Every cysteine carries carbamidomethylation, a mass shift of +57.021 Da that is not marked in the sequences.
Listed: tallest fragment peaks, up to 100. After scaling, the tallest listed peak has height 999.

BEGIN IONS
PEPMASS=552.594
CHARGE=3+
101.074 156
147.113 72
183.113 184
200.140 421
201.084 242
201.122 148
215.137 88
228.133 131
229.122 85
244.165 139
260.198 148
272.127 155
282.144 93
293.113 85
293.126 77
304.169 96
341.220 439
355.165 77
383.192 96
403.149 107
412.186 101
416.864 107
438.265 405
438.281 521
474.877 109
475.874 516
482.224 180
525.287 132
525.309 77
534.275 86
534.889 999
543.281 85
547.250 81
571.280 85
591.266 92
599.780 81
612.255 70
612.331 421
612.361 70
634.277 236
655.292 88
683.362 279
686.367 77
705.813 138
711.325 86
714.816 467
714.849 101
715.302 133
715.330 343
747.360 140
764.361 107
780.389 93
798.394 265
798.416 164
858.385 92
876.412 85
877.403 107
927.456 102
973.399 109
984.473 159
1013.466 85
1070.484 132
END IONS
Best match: EVAEAATGEDASSPPPK
Est. probability: 99%
Could also be: none found
Mods: none; Molecular formula: C69H110N18O29; Theoretical neutral mass: 1654.7686 Da; Bonds covered: 12 of 16; Protein: Synaptic vesicle membrane protein VAT-1 homolog (VAT1, Q99536); Position in protein: 6-22; Measured neutral mass: 1654.760 Da; Residues whose order the peaks leave open: E1-V2, A3-A6
Annotation: 147.113 y1 | 201.122 a2 | 229.122 b2 | 244.165 y2 | 282.144 b3-H2O | 341.220 y3 | 403.149 int. TGED | 438.265 y4 | 482.224 b5-H2O | 525.309 y5 | 543.281 a6 | 571.280 b6 | 612.331 y6 | 683.362 y7 | 705.813 y15-NH3²⁺ | 711.325 b8-H2O | 780.389 y8-H2O | 798.394 y8 | 858.385 b9 | 927.456 y9 | 973.399 b10 | 984.473 y10

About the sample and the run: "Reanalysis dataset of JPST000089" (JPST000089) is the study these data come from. This one is from Homo sapiens. The sample: strain: TIG-120; material: dermal fibroblast cells. Digest: trypsin. Source instrument: TripleTOF 5600.